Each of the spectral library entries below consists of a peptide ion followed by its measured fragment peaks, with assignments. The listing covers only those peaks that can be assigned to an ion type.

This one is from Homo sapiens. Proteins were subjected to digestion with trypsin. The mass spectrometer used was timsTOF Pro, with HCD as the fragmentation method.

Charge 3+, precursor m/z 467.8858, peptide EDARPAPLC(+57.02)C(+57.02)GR
112.0876;5% (imm R-NH3)
133.0430;24% (imm C(cam))
158.0932;5% (y1-NH3)
175.1193;12% (y1)
183.1492;12% (internal-PL-CO)
211.1453;4% (internal-PL)
227.6060;10% (b4-H2O 2+)
232.1402;11% (y2)
276.1324;13% (b5-H2O 2+)
276.6054;4% (y4 2+)
311.6502;6% (b6-H2O 2+)
321.0704;7% (internal-C(+57.02)C(+57.02))
360.1807;3% (b7-H2O 2+)
369.1845;5% (b7 2+)
375.1465;6% (y3-NH3)
381.6742;9% (y6 2+)
392.1719;36% (y3)
396.2351;10% (internal-ARPA)
454.2052;65% (b4-H2O)
472.2176;5% (b4)
535.1728;9% (y4-NH3)
552.2018;100% (y4)
579.2869;15% (y10 2+)
612.3123;10% (a6)
622.2954;83% (b6-H2O)
636.8000;9% (y11 2+)
640.3060;41% (b6)
665.2867;35% (y5)
762.3373;22% (y6)
832.4301;10% (b8-H2O)
850.4489;4% (b8)
930.4263;8% (y8)
Conf.: 0.99

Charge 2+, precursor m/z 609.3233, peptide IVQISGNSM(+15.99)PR
175.1194;7% (y1)
185.1648;82% (a2)
213.1601;52% (b2)
214.1556;32% (internal-QI-CO)
228.1344;26% (internal-VQ)
242.1512;13% (internal-QI)
255.1473;7% (y2-NH3)
272.1708;20% (y2)
341.2191;67% (b3)
419.2130;5% (y3)
428.2539;4% (internal-VQIS)
442.2448;4% (y4-CH4SO)
494.2386;33% (y9-H2O 2+)
506.2363;15% (y4)
613.3057;28% (y6-CH4SO)
620.2793;9% (y5)
660.2870;6% (y6-NH3)
677.3015;29% (y6)
700.3386;87% (y7-CH4SO)
764.3372;100% (y7)
813.4214;51% (y8-CH4SO)
877.4214;49% (y8)
941.4839;47% (y9-CH4SO)
988.4586;8% (y9-NH3)
1005.4735;29% (y9)
Conf.: 0.99